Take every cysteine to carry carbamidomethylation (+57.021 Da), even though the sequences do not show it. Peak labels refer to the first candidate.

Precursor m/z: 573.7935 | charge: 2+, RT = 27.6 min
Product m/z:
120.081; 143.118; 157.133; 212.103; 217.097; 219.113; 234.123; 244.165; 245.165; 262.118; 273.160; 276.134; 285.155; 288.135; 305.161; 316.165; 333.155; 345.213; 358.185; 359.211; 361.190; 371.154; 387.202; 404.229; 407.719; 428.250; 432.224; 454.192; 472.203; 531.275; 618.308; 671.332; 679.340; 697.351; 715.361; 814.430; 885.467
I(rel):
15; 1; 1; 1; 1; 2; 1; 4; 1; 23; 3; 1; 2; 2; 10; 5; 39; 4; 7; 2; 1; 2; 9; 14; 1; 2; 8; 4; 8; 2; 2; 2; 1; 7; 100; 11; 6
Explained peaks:
244.17	y2 +PK
345.21	y3 +T
531.28	y5 +GE
618.31	y6 +S
715.36	y7 +P
358.19	y7^2
814.43	y8 +V
407.72	y8^2
885.47	y9 +A
262.12	b3 +GGF
333.16	b4 +A
432.22	b5 +V
697.35	y7-H2O
234.12	a3
305.16	a4
404.23	a5
219.11	internal FA
276.13	internal GFA
371.15	internal PSGE
472.20	internal PSGET
120.08	imm. F
245.17	y2+i
Putative peptide: GGFAVPSGETPK [99%]
Modifications: none | Calculated mass: 1145.5717 Da | Mass error: +0.7 ppm | Bond coverage: 7 of 11 | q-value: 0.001 | Measured neutral mass: 1145.572 Da | Stretches of unproven order: G1-F3, G8-E9, P11-K12

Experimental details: Recorded for this sample: run type: standard; material: synthetic tryptic peptide pool. Run on Orbitrap Fusion ETD, fragmented with HCD. Material: synthetic peptides.